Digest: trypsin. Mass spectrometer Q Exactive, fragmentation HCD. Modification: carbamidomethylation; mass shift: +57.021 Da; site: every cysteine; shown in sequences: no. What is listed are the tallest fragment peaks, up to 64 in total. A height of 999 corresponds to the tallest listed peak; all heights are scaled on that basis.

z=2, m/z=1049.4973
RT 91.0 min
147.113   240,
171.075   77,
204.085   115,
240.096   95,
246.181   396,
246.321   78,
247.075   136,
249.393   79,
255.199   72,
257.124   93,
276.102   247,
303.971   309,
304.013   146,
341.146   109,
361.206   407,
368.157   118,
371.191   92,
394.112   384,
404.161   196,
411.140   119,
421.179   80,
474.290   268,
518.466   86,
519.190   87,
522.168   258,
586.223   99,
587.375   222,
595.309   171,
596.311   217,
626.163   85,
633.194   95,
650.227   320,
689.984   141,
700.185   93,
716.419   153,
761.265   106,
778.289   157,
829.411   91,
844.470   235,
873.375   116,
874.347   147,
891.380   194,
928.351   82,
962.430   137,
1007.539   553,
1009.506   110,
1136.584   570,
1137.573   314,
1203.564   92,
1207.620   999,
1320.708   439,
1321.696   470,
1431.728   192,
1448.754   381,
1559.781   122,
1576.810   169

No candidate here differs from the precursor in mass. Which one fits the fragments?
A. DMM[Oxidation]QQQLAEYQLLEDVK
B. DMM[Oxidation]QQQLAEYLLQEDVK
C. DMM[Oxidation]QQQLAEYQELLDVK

Option C: DMM[Oxidation]QQQLAEYQELLDVK. b and y ions with a match: 17 for A, 16 for B and 19 for C.

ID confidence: highly likely
Annotated peaks: y1 (147.113); y2 (246.181); b2 (247.075); internal-QQ (257.124); internal-M[Oxidation]Q (276.102); y3 (361.206); internal-QEL (371.191); b3 (394.112); internal-M[Oxidation]QQ (404.161); y4 (474.290); b4 (522.168); y5 (587.375); y10-18(2+) (595.309); b5-17 (633.194); b5 (650.227); y6 (716.419); b6-17 (761.265); b6 (778.289); y7 (844.470); b7-17 (874.347); b7 (891.380); y8 (1007.539); y9 (1136.584); y10 (1207.620); y11 (1320.708); y12-17 (1431.728); y12 (1448.754); y13-17 (1559.781); y13 (1576.810)